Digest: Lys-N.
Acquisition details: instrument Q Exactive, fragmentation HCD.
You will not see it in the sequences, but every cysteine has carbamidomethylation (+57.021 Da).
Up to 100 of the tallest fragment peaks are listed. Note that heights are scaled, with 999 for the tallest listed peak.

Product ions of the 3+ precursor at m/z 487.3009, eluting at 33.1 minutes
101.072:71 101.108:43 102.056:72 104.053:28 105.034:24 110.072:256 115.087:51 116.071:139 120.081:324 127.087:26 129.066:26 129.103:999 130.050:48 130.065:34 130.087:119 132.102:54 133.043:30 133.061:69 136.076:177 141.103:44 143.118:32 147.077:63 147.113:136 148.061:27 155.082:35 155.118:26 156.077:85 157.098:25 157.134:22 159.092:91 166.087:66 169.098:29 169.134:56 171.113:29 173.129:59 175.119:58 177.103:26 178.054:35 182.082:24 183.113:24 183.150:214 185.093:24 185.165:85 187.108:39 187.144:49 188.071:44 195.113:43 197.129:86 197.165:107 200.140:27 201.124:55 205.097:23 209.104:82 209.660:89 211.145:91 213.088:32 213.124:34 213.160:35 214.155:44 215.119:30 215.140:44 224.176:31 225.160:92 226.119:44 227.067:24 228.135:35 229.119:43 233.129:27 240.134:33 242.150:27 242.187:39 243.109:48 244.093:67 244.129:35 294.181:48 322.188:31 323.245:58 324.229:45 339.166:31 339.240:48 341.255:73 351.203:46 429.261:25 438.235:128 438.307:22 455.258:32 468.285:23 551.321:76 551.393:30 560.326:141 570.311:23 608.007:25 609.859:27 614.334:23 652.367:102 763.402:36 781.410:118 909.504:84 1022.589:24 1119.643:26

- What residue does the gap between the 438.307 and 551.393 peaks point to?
  Measured gap 113.086 versus residue mass 113.084: a match to leucine or isoleucine (L/I).

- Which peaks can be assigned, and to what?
  a1 (101.108), immonium E (102.056), immonium F (120.081), y1-H2O (129.103), y1-NH3 (130.087), y1 (147.113), b4-NH3^2+ (211.145), b2-H2O (224.176), b2-NH3 (225.160), b2 (242.187), y2 (294.181), b3-H2O (323.245), b3-NH3 (324.229), internal-PLK (339.240), b3 (341.255), y3 (351.203), y4 (438.235), b4 (438.307), y8^2+ (455.258), internal-PLKE (468.285), y5 (551.321), b5 (551.393), y10^2+ (560.326), y11^2+ (609.859), y6 (652.367), y7-H2O (763.402), y7 (781.410), y8 (909.504), y9 (1022.589), y10 (1119.643)

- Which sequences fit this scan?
  KLVPLKETISGFK 99%